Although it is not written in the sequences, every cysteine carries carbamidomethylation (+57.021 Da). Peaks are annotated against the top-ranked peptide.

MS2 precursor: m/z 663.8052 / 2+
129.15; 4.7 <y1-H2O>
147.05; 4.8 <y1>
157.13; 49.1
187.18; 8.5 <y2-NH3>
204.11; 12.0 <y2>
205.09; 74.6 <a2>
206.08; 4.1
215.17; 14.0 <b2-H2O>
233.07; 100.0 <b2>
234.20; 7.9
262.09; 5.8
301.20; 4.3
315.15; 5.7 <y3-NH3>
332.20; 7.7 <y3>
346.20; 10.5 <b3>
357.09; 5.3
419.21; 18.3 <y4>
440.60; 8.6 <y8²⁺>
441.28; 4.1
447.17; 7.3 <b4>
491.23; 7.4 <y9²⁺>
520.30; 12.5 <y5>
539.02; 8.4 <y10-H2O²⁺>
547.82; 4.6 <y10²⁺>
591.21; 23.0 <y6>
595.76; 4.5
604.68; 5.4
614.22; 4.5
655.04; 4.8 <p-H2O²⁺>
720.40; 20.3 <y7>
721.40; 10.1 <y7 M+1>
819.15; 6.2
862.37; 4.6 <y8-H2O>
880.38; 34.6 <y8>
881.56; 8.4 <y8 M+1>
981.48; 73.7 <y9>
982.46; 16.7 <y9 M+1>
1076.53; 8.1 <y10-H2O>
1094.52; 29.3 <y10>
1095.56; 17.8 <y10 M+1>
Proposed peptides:
* TMITCEATSQGK: very high
Monoisotopic mass: 1325.5955 Da | Explained intensity: 85% | Source protein: Uncharacterized protein (BK022_18665, A0A1S1NXN7) | Taxon: Methylorubrum extorquens | Neutral mass: 1325.596 Da

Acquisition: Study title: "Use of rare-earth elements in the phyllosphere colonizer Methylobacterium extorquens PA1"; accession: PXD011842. Sample species: Methylorubrum extorquens PA1. The proteins had been digested by trypsin. For these measurements the instrument was Orbitrap Fusion and fragmentation was done by HCD. Fragment tolerance: 0.5 m/z.